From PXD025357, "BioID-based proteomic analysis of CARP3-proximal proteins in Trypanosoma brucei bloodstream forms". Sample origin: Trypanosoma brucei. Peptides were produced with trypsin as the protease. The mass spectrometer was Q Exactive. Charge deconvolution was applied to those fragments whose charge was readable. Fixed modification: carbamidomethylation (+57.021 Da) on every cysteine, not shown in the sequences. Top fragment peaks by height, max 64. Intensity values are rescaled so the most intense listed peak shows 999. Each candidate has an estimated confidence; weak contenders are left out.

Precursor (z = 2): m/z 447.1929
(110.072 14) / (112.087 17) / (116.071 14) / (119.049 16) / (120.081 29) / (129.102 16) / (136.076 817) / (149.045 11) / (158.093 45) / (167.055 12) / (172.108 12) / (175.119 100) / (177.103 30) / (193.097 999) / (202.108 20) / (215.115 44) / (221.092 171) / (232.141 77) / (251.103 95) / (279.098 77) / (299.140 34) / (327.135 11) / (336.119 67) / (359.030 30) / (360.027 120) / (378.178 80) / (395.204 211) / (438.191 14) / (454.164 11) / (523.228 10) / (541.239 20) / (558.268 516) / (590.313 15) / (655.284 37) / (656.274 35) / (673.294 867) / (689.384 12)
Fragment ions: 112.09 [Imm-R-NH3] | 136.08 [Imm-Y] | 158.09 [y(1)-NH3] | 175.12 [y(1)] | 193.10 [a(2)] | 215.12 [y(2)-NH3] | 221.09 [b(2)] | 232.14 [y(2)] | 251.10 [int. YD-CO] | 279.10 [int. YD] | 299.14 [int. YY-CO] | 327.14 [int. YY] | 336.12 [b(3)] | 378.18 [y(3)-NH3] | 395.20 [y(3)] | 438.19 [precursor-H2O^2] | 541.24 [y(4)-NH3] | 558.27 [y(4)] | 655.28 [y(5)-H2O] | 656.27 [y(5)-NH3] | 673.29 [y(5)]
Leading candidate: GYDYYGR
Confidence: very strong, 99%
Close rivals: none in contention
PTMs: none; Chemical formula: C41H52N10O13; Monoisotopic mass: 892.3715 Da; Precursor error: -0.3 ppm; Intensity explained: 92%; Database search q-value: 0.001; Measured neutral mass: 892.371 Da; Order not fixed by the main ion series: G1-Y2